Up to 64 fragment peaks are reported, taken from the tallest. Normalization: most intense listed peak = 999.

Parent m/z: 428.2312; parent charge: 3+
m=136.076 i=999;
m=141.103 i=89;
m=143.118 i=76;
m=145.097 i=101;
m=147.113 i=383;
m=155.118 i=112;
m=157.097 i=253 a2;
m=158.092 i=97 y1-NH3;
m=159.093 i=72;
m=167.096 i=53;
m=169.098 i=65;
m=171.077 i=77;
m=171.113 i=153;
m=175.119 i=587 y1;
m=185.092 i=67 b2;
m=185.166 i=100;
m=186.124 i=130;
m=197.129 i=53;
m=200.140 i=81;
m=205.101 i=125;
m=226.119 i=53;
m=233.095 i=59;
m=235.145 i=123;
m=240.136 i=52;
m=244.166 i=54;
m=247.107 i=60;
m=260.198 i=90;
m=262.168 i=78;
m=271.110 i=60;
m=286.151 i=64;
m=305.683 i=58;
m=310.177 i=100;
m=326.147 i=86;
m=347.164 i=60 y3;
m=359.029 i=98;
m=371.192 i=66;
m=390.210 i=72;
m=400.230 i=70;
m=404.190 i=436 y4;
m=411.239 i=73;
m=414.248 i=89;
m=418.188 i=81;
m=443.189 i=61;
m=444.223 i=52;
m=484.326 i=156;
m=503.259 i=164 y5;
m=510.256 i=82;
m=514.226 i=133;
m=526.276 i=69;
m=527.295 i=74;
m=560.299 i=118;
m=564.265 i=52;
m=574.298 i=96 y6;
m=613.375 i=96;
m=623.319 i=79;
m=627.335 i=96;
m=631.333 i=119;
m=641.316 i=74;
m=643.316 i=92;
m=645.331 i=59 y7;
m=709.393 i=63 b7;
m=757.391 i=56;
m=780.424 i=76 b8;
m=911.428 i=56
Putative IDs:
1) SPEKPVAAVGGDR [99%]
PTMs: none; Precursor error: +3.2 ppm; Share of listed intensity explained: 26%; Measured neutral mass: 1281.672 Da; Order not fixed by the main ion series: S1-P2, E3-V6, G11-D12

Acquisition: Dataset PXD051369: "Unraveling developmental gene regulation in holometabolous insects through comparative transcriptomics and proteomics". The sample was obtained from Bombyx mori. Experimental condition: material: whole animal; time: pupa, day 3 post-pupation; stage: pupa. Enzyme used for proteolysis: trypsin. Fragmentation: HCD; instrument: Orbitrap Exploris 480.